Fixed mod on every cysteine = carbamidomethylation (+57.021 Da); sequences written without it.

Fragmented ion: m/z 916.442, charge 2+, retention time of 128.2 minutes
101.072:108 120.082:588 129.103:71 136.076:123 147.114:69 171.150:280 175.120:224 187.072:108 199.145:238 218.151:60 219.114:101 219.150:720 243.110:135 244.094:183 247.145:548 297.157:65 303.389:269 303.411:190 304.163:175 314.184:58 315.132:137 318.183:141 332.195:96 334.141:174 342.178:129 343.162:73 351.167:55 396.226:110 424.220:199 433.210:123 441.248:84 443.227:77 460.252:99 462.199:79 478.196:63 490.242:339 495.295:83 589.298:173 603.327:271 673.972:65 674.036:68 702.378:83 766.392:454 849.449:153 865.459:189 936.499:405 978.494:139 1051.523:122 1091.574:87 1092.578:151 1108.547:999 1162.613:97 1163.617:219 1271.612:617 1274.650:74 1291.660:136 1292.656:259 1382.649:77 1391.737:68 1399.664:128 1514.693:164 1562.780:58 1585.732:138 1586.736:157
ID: VFADQYGDAVYLWER
Assignment confidence: near certain, 99%
Modified residues: none
Calculated mass: 1830.8577 Da
Explained intensity: 65%
Cleavages seen: 13 of 14
Source protein: GM14617p (Mccc1, Q9V9T5)
Protein positions: 238-252
Precursor neutral mass: 1830.869 Da
Labelled peaks:
101.072 108 imm. Q
120.082 588 imm. F
129.103 71 n/a
136.076 123 imm. Y
147.114 69 n/a
171.150 280 n/a
175.120 224 y1
187.072 108 int(AD)
199.145 238 n/a
218.151 60 n/a
219.114 101 int(FA)
219.150 720 a2
243.110 135 n/a
244.094 183 int(DQ)
247.145 548 b2
297.157 65 n/a
303.389 269 n/a
303.411 190 n/a
304.163 175 y2
314.184 58 n/a
315.132 137 int(ADQ)
318.183 141 b3
332.195 96 n/a
334.141 174 int(FAD)
342.178 129 n/a
343.162 73 int(GDAV)
351.167 55 n/a
396.226 110 n/a
424.220 199 n/a
433.210 123 b4
441.248 84 n/a
443.227 77 n/a
460.252 99 n/a
462.199 79 int(FADQ)
478.196 63 int(ADQY)
490.242 339 y3
495.295 83 n/a
589.298 173 n/a
603.327 271 y4
673.972 65 n/a
674.036 68 n/a
702.378 83 n/a
766.392 454 y5
849.449 153 n/a
865.459 189 y6
936.499 405 y7
978.494 139 n/a
1051.523 122 y8
1091.574 87 n/a
1092.578 151 n/a
1108.547 999 y9
1162.613 97 n/a
1163.617 219 n/a
1271.612 617 y10
1274.650 74 n/a
1291.660 136 n/a
1292.656 259 n/a
1382.649 77 y11-NH3
1391.737 68 n/a
1399.664 128 y11
1514.693 164 y12
1562.780 58 n/a
1585.732 138 y13
1586.736 157 y13 iso1

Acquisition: Sample origin: Drosophila melanogaster. Protein cleavage by trypsin. Fragmentation was done with HCD.